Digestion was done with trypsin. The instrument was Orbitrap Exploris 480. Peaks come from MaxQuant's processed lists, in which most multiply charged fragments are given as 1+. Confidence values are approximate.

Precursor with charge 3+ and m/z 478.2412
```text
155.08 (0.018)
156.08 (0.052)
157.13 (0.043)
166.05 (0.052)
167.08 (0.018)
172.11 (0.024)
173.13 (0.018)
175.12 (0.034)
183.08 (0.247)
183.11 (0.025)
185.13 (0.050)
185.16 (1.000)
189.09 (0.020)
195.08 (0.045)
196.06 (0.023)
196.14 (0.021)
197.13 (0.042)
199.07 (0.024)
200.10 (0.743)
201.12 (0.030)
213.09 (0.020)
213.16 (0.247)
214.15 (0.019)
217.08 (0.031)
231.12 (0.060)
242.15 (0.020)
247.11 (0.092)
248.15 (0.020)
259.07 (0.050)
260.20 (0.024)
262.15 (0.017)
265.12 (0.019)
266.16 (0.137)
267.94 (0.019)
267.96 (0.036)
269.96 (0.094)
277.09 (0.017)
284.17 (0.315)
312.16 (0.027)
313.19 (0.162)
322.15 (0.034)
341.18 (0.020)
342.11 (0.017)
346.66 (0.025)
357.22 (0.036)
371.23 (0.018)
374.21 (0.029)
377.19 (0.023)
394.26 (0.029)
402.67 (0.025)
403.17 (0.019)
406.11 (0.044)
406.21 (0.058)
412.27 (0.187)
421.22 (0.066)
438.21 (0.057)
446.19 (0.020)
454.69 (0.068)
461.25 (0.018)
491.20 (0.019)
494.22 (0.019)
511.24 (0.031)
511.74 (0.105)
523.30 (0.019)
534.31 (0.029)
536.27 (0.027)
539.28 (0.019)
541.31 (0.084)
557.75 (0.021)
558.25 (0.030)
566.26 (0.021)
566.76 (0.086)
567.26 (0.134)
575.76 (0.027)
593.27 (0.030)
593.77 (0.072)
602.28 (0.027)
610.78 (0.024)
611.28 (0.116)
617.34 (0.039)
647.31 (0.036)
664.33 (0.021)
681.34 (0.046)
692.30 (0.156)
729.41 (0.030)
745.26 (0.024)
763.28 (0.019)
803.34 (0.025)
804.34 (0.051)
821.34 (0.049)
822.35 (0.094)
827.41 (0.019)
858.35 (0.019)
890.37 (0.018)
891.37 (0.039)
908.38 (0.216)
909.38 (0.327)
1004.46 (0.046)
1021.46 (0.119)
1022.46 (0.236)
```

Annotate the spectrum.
{"284.17": "y2", "412.27": "y3", "541.31": "y4", "692.30": "y5", "346.66": "y5++", "821.34": "y6", "908.38": "y7", "454.69": "y7++", "511.24": "y8++", "610.78": "y10++", "213.16": "b2", "266.16": "y2-H2O", "394.26": "y3-H2O", "523.30": "y4-H2O", "262.15": "y4-H2O++", "803.34": "y6-H2O", "890.37": "y7-H2O", "566.26": "y9-H2O++", "185.16": "a2", "313.19": "int(IAQ)"}

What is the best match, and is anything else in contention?
1) VIAQLSEC(triox)EKHK (good)

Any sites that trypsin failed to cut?
Yes; the enzyme missed 1, after K10.

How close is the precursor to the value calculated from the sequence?
From the calculated m/z, 478.2415, an error of -0.7 ppm follows.

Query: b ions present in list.
b2.